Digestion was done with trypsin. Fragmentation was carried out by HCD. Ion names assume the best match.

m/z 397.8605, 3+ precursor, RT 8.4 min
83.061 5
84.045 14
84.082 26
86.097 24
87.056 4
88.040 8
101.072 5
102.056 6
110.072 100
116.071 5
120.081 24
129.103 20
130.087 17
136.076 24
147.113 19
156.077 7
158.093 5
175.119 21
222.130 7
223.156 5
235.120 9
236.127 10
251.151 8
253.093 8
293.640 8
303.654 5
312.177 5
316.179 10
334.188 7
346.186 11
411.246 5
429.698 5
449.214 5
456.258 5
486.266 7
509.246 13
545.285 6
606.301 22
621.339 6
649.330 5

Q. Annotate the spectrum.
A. y1 175.12, y3 346.19, y4 509.25, y5 606.30, y5(2+) 303.65, y7(2+) 429.70, b2 235.12, b3 334.19, b4(2+) 236.13, b5(2+) 293.64, y1-NH3 158.09, b3-H2O 316.18, internal-HD 253.09, internal-PVHD 449.21, immonium N 87.06, immonium D 88.04, immonium H 110.07, immonium Y 136.08

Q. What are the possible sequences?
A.
1. HPVHDPYGNR (prob. 99%)

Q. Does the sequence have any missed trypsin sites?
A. None were missed.

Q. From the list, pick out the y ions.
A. y1, y3, y4, y5 and y7.

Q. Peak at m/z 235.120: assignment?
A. The ion b2 gives the peak at m/z 235.120; it corresponds to the first 2 residues (HP), charge 1+.